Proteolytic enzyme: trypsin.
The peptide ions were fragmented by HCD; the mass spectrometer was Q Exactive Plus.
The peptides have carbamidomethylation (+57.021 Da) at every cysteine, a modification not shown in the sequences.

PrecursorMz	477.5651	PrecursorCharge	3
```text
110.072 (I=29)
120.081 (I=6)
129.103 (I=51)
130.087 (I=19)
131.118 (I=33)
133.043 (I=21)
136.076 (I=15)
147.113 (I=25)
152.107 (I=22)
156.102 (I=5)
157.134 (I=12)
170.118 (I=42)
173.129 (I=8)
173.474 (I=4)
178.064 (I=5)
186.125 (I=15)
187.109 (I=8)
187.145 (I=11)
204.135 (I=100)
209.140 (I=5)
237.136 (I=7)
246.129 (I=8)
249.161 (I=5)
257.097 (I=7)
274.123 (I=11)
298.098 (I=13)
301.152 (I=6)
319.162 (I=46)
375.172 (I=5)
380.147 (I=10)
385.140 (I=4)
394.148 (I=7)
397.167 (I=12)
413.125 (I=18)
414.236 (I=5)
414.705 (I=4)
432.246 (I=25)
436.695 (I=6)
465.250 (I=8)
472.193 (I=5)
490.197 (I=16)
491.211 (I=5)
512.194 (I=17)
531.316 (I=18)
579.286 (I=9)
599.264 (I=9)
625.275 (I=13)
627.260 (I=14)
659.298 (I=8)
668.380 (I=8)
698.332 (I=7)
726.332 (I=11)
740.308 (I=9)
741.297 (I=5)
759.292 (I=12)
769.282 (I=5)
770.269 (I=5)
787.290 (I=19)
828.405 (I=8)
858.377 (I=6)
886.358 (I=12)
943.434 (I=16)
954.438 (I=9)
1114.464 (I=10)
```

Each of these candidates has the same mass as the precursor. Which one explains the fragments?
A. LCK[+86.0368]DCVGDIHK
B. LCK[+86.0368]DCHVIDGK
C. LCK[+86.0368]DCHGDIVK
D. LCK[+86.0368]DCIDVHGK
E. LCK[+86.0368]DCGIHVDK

B, that is, LCK[+86.0368]DCHVIDGK.

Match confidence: fairly high
Fragment assignments: 147.113: y1 | 204.135: y2 | 319.162: y3 | 432.246: y4 | 531.316: y5 | 668.380: y6 | 828.405: y7 | 414.705: y7^2+ | 943.434: y8 | 579.286: y9^2+ | 659.298: y10^2+ | 274.123: b2 | 129.103: y1-H2O | 130.087: y1-NH3 | 186.125: y2-H2O | 187.109: y2-NH3 | 301.152: y3-H2O | 414.236: y4-H2O | 246.129: a2 | 397.167: internal CHV | 413.125: internal DCH | 465.250: internal HVID | 490.197: internal CK[+86.0368]D | 512.194: internal DCHV | 627.260: internal K[+86.0368]DCH | 110.072: imm(H) | 133.043: imm(C(cam))